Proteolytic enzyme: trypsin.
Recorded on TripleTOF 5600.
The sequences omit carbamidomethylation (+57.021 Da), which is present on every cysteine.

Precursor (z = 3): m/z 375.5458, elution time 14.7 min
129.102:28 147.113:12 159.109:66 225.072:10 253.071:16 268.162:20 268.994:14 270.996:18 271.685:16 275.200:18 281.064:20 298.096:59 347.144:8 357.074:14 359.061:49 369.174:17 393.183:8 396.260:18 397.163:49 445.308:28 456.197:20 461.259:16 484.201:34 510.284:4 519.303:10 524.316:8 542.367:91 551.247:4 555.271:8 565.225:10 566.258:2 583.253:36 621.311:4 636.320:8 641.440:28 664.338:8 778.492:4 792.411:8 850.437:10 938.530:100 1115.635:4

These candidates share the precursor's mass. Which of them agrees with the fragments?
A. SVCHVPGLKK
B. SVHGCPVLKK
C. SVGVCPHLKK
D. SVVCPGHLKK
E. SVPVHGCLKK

Option A. Ion matches (b and y): 12 for A, 5 for B, 5 for C, 5 for D and 5 for E.

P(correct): 99%
Ions assigned:
129.102: y1-H2O
147.113: y1
271.685: y5(2+)
298.096: int CH
347.144: b3
369.174: b7(2+)
396.260: int PGLK
445.308: y4
461.259: y8-NH3(2+)
484.201: b4
519.303: y9(2+)
542.367: y5
641.440: y6
778.492: y7
850.437: b8
938.530: y8